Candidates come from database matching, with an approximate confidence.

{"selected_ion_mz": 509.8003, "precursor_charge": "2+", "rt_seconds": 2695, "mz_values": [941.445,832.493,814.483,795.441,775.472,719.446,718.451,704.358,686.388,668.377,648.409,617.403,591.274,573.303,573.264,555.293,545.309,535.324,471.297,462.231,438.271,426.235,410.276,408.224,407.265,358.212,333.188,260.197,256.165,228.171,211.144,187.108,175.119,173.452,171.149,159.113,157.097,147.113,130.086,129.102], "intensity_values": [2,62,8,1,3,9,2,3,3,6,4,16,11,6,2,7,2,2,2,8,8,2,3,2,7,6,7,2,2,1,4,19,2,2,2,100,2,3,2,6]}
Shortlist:
1. SVGGTPLFIK - 99%
PTMs: none
Calculated mass: 1017.5859 Da
Intensity explained: 72%
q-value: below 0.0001
Protein: Glutamate-1-semialdehyde 2,1-aminomutase (hemL, A0AA86ALB2)
Taxon: Sulfurospirillum multivorans
Measured neutral mass: 1017.586 Da
Fragment matches:
mz,ion
147.113,y1 +K
260.197,y2 +I
407.265,y3 +F
617.403,y5 +PL
718.451,y6 +T
775.472,y7 +G
832.493,y8 +G
187.108,b2 +SV
129.102,y1-H2O
130.086,y1-NH3
814.483,y8-H2O
159.113,a2
157.097,internal VG
211.144,internal PL
358.212,internal PLF
471.297,internal PLFI

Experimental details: The study covers Sulfurospirillum multivorans and Sulfurospirillum cavolei NBRC 109482. Proteins were cut into peptides with trypsin. The spectra come from Orbitrap Fusion, and fragmentation was by HCD.